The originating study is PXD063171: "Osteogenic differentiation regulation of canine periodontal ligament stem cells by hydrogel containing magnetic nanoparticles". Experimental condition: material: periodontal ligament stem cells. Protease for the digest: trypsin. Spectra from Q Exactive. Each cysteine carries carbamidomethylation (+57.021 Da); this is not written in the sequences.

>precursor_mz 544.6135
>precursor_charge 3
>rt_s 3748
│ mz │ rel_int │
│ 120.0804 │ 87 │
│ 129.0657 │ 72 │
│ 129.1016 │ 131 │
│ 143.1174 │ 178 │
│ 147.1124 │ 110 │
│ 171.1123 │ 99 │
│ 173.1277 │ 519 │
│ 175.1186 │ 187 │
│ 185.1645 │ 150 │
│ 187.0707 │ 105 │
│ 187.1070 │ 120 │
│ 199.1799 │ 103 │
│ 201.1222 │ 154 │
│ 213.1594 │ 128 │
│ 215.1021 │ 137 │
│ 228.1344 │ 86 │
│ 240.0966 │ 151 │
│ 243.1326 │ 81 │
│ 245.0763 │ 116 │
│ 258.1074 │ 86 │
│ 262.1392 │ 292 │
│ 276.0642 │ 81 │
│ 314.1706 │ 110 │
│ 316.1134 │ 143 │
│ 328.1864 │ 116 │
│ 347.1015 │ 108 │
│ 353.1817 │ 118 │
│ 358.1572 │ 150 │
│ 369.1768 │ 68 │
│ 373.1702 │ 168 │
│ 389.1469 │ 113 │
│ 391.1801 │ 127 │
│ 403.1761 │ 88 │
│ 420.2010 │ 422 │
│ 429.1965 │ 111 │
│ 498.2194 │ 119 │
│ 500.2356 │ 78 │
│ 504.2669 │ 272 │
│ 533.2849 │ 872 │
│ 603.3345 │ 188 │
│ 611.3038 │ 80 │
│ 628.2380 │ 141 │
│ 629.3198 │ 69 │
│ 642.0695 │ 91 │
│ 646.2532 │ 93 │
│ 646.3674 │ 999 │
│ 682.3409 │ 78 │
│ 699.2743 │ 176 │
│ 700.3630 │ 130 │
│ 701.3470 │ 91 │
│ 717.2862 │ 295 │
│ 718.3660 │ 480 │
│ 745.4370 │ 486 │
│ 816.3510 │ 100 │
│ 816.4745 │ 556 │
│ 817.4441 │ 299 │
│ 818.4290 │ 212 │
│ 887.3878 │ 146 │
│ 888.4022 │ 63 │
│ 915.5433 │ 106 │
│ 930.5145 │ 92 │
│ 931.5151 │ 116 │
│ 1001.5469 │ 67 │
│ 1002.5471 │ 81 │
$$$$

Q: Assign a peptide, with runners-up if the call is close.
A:
1. EQLCDAVAVLLNMR | 99%

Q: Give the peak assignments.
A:
175.1186 → y1
420.2010 → y3
533.2849 → y4
646.3674 → y5
745.4370 → y6
816.4745 → y7
915.5433 → y8
258.1074 → b2
646.2532 → b5
717.2862 → b6
816.3510 → b7
887.3878 → b8
403.1761 → y3-NH3
240.0966 → b2-H2O
353.1817 → b3-H2O
628.2380 → b5-H2O
699.2743 → b6-H2O
143.1174 → int AV-CO
171.1123 → int AV
185.1645 → int VL-CO
187.0707 → int DA
213.1594 → int VL
228.1344 → int LN
276.0642 → int CD
347.1015 → int CDA
389.1469 → int LCD
Probably mixed in: SLADELALVDVLEDK (3+), giving y1 147.1124, b2 201.1222, y2 262.1392, y3 391.1801, y4 504.2669, y5 603.3345, y8 930.5145, y9 1001.5469